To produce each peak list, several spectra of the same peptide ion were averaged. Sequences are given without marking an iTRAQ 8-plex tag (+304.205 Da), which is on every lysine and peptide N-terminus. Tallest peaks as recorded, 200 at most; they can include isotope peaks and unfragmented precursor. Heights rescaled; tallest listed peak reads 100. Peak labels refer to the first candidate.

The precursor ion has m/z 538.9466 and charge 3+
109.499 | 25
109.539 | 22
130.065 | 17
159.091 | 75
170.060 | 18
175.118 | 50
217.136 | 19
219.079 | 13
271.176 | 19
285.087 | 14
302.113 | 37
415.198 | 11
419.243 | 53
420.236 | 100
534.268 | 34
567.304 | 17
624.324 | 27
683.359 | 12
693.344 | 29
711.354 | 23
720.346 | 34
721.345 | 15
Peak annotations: 159.091 imm(W); 175.118 y1; 271.176 y2-NH3; 302.113 internal WD; 415.198 internal LWD; 419.243 y3; 420.236 b1; 534.268 y4; 567.304 b2; 624.324 b3; 683.359 a4; 693.344 b4-H2O; 711.354 b4; 720.346 y5; 721.345 y5 M+1
Peptide: DFGSALWDMIR [near certain]
Mods: only the fixed ones | Matched intensity: 81% | Backbone bonds with an ion: 8 of 10

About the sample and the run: The sample comes from Arabidopsis thaliana. Fragmented using HCD.